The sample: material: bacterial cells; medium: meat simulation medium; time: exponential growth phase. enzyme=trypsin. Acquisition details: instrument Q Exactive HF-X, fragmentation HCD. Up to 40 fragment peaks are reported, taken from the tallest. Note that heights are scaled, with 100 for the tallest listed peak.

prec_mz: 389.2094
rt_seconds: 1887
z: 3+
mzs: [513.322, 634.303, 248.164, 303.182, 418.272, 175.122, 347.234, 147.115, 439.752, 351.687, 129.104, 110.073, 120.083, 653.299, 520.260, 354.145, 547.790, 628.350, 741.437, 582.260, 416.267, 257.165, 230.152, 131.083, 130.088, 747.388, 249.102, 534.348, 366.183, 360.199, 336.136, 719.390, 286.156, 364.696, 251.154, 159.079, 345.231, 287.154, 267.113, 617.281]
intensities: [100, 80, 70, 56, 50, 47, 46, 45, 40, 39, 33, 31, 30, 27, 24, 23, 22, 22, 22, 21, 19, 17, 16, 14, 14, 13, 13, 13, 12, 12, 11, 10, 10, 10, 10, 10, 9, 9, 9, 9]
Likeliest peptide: ASEHLDPIQR
Conf.: 99%
Calculated mass: 1164.5887 Da
Precursor mass error: +15.1 ppm
Intensity explained: 51%
Bond coverage: 9 of 9
Protein match: asparagine synthase (glutamine-hydrolyzing) (asnB, A0A1D2LRT6)
Measured neutral mass: 1164.606 Da
What each peak is: y1 at 175.12, y2 at 303.18, y3 at 416.27, y4 at 513.32, y4(2+) at 257.17, y5 at 628.35, y6 at 741.44, y7(2+) at 439.75, y9(2+) at 547.79, b2 at 159.08, b6 at 653.30, y2-NH3 at 286.16, b5-H2O at 520.26, a2 at 131.08, internal EH-H2O at 249.10, internal HL at 251.15, internal EH at 267.11, internal SEH-H2O at 336.14, internal SEH at 354.15, internal HLD at 366.18, immonium H at 110.07